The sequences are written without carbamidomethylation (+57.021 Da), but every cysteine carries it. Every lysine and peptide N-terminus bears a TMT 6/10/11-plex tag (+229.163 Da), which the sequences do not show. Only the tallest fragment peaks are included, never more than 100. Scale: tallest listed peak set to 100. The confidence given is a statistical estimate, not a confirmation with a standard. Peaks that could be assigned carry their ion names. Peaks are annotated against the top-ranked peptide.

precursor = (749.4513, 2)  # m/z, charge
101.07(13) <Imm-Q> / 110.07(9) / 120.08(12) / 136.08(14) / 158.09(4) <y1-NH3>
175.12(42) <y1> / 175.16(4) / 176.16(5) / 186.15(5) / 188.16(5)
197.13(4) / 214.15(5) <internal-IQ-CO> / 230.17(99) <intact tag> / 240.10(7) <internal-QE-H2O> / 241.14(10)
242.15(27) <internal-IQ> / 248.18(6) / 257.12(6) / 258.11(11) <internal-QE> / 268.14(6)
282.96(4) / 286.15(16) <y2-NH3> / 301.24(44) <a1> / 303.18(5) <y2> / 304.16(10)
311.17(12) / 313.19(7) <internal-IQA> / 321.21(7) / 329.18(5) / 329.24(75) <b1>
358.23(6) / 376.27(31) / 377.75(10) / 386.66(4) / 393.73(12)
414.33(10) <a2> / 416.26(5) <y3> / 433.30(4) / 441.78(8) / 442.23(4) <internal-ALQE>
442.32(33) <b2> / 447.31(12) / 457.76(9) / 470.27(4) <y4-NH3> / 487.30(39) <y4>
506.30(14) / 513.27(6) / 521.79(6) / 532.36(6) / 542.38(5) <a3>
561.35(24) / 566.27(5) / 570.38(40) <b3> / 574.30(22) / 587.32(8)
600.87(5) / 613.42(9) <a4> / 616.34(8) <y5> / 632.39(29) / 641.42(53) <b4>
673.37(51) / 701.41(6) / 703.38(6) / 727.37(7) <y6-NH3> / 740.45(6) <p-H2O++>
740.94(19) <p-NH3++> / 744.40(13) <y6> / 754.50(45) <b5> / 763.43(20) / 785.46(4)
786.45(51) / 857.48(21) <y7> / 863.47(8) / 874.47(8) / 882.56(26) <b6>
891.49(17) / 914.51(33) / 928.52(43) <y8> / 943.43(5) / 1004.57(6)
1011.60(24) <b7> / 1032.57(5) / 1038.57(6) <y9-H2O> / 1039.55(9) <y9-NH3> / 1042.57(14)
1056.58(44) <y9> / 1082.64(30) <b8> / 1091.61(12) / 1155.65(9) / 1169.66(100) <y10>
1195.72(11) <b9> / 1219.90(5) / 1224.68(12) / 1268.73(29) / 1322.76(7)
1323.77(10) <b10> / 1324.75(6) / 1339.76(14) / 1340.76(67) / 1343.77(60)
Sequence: VIQALQEALQR (0.99)
Modifications: only the fixed ones
Molecular formula: C63[13C]4H117N18[15N]O19
Backbone bonds with an ion: 10 of 10
Protein's organism: Felis catus
Residues whose order the peaks leave open: none

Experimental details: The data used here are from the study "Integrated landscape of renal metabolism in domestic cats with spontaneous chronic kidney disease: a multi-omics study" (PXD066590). Derived from Felis catus. Conditions of this sample: material: kidney cortex. The enzyme used for digestion was trypsin. The spectra were recorded on Orbitrap Fusion Lumos.